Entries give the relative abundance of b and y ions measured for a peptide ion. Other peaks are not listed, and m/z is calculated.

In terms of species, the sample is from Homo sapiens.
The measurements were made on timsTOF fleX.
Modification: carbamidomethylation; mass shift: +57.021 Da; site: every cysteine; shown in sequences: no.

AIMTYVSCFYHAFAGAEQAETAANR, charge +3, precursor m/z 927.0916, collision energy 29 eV
	289.162   25 (y2)
	360.199   40 (y3)
	417.217   5 (b4)
	431.236   44 (y4)
	532.284   15 (y5)
	580.280   5 (b5)
	594.784   54 (y12(2+))
	661.326   36 (y6)
	679.348   31 (b6)
	703.837   21 (y14(2+))
	722.823   13 (b12(2+))
	732.363   28 (y7)
	766.380   10 (b7)
	772.366   50 (y15(2+))
	796.357   45 (b13(2+))
	831.876   76 (b14(2+))
	860.387   50 (b15(2+))
	860.422   28 (y8)
	895.905   14 (b16(2+))
	927.432   100 (y17(2+))
	960.426   27 (b17(2+))
	989.465   24 (y9)
	1007.447   26 (y18(2+))
	1024.456   68 (b18(2+))
	1059.974   44 (b19(2+))
	1060.502   48 (y10)
	1100.497   14 (y20(2+))
	1124.495   39 (b20(2+))
	1182.029   35 (y21(2+))
	1188.560   18 (y12)
	1210.538   39 (b22(2+))
	1232.553   47 (y22(2+))
	1406.666   34 (y14)

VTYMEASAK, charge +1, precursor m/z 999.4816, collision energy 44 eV
	305.182   52 (y3)
	376.219   67 (y4)
	505.262   75 (y5)
	636.302   58 (y6)
	695.307   100 (b6)
	782.339   52 (b7)
	799.365   64 (y7)
	900.413   57 (y8)

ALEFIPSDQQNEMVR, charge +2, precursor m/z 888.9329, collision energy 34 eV
	274.187   82 (y2)
	461.239   36 (b4)
	574.324   100 (b5)
	671.376   53 (b6)
	873.435   22 (b8)
	904.431   48 (y7)
	1001.494   32 (b9)
	1203.542   50 (y10)
	1316.626   38 (y11)

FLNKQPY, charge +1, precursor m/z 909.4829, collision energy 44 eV
	261.160   14 (b2)
	375.203   40 (b3)
	407.193   44 (y3)
	503.298   71 (b4)
	535.287   36 (y4)
	631.356   100 (b5)
	728.409   12 (b6)